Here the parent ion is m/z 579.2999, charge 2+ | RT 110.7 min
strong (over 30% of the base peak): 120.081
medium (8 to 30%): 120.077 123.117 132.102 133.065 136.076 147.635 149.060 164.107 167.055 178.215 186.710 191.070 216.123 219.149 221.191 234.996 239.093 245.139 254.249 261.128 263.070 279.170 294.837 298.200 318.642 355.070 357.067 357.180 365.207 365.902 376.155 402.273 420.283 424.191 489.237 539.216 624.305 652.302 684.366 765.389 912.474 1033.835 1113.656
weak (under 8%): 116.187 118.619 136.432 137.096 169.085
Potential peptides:
1) YLM[+15.9949]DLINFL, 99%
PTMs: oxidation on M3; Mass error: +1.2 ppm; Intensity explained: 35%; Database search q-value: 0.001; Source protein: Exocyst complex component 6 (EXOC6, Q8TAG9); Protein's organism: Homo sapiens; Neutral mass: 1156.585 Da; Order not shown by the fragments: Y1-M3
Identified fragments: 120.081 (Imm-F), 624.305 (a5+), 539.216 (b4+), 652.302 (b5+), 279.170 (y2+), 132.102 (y1+), 765.389 (b6+), 376.155 (internal LM[+15.9949]D), 489.237 (internal LM[+15.9949]DL), 424.191 (b3+), 136.076 (Imm-Y)

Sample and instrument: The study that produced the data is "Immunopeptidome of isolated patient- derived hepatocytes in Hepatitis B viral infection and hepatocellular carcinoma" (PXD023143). The sample was taken from Homo sapiens. Recorded for this sample: extract: HLA-I bound peptides (immunoprecipitation). The spectra come from peptides that were not subjected to protease digestion. Acquired on Orbitrap Fusion Lumos with HCD.